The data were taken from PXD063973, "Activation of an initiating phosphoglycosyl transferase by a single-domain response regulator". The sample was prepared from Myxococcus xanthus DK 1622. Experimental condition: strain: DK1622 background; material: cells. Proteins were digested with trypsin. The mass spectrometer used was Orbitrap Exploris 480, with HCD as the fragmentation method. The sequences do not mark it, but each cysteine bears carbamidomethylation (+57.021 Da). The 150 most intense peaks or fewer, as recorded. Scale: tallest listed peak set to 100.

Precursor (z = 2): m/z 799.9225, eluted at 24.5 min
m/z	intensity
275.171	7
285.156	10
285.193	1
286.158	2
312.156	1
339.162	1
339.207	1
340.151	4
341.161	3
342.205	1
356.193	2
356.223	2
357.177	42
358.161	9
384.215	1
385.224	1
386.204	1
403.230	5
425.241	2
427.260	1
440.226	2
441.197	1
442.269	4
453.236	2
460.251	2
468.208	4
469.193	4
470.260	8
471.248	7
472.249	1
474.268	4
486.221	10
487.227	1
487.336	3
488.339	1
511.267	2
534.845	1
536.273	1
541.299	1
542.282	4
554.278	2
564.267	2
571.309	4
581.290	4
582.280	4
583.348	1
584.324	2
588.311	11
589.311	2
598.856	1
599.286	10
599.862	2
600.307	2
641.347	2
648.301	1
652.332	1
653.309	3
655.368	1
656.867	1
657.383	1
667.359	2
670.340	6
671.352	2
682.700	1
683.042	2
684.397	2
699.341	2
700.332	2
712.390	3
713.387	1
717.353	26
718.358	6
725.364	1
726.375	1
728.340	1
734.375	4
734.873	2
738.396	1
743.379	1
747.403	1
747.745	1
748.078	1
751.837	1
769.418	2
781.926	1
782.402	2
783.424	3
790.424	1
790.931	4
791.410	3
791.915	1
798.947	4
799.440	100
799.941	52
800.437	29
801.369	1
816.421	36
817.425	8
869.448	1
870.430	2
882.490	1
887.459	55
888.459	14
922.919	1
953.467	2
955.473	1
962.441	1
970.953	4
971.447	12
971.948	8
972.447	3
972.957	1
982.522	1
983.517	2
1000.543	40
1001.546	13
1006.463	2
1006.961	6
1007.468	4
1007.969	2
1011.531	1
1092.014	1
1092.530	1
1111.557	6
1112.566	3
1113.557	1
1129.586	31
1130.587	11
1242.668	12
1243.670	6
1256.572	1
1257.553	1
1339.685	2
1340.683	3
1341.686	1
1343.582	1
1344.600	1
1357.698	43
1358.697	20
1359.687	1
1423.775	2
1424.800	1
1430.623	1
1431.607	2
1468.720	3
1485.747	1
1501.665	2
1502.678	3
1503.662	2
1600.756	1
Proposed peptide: IQDLELAVENAQGAK
Reliability: almost certain, 99%
PTMs: none | Formula: C68H115N19O25 | Theoretical neutral mass: 1597.8312 Da | Precursor error: -0.4 ppm | Share of listed intensity explained: 56% | Backbone bonds with an ion: 12 of 14 | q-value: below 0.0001 | Precursor neutral mass: 1597.830 Da | Stretches of unproven order: G13-K15
Fragment matches:
ion	m/z
y3	275.171
b3-17	340.151
b3	357.177
int(DLE)	358.161
y4-17	386.204
y4	403.230
a4	442.269
b4-17	453.236
b4	470.260
int(DLEL)	471.248
int(DLEL) isotope	472.249
y5	474.268
int(QDLE)	486.221
int(QDLE) isotope	487.227
b5-18	581.290
b5-17	582.280
y6	588.311
y6 isotope	589.311
a6	684.397
y7-18	699.341
y7-17	700.332
b6	712.390
b6 isotope	713.387
y7	717.353
y7 isotope	718.358
y14-18^2	734.375
y14-18^2 isotope	734.873
y14^2	743.379
b7	783.424
prec-17^2	791.410
prec-17^2 isotope	791.915
y8	816.421
y8 isotope	817.425
y9-18	869.448
y9-17	870.430
b8	882.490
y9	887.459
y9 isotope	888.459
y10-17	983.517
y10	1000.543
y10 isotope	1001.546
b9	1011.531
y11	1129.586
y11 isotope	1130.587
y12	1242.668
y12 isotope	1243.670
y13-18	1339.685
y13-18 isotope	1340.683
y13-18 2nd isotope	1341.686
y13	1357.698
y13 isotope	1358.697
y14-17	1468.720
y14	1485.747